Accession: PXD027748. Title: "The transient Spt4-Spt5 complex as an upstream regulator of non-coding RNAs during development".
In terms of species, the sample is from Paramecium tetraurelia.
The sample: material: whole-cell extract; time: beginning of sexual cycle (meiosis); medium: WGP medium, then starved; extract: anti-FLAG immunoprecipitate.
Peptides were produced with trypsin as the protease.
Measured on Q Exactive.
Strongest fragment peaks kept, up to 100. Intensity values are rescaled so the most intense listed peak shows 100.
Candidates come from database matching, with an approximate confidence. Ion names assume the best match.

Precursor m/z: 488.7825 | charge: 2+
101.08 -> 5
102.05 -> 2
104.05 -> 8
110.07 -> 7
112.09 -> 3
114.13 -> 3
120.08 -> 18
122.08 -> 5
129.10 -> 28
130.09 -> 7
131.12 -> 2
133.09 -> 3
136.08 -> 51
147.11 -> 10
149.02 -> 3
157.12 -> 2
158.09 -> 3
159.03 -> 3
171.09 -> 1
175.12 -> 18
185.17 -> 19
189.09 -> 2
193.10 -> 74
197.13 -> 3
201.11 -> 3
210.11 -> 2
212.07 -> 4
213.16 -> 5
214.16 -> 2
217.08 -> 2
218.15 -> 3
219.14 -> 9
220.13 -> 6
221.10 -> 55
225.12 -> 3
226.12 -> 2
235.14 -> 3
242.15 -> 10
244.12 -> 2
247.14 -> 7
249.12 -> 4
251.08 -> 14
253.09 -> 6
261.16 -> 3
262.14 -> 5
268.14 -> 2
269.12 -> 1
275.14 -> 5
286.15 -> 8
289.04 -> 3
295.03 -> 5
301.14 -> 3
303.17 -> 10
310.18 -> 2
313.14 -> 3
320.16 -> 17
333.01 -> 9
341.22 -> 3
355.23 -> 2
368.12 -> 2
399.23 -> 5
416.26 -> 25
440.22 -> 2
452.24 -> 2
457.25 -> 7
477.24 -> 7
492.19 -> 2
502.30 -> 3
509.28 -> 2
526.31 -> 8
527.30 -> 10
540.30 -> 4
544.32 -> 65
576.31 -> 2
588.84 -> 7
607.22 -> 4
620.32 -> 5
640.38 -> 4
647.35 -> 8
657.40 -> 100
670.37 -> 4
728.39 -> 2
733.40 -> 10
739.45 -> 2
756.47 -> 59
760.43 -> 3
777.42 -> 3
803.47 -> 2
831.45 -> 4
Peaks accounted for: 175.12 y1 +R, 303.17 y2 +Q, 416.26 y3 +L, 544.32 y4 +Q, 657.40 y5 +I, 756.47 y6 +V, 221.10 b2 +GY, 320.16 b3 +V, 286.15 y2-NH3, 399.23 y3-NH3, 526.31 y4-H2O, 527.30 y4-NH3, 640.38 y5-NH3, 739.45 y6-NH3, 193.10 a2, 185.17 internal VI-CO, 213.16 internal VI, 242.15 internal IQ, 341.22 internal VIQ, 355.23 internal IQL, 112.09 R-NH3 immonium, 136.08 Y immonium
Candidate: GYVIQLQR (confident)
Modifications: none
Formula: C44H73N13O12
Theoretical neutral mass: 975.5502 Da
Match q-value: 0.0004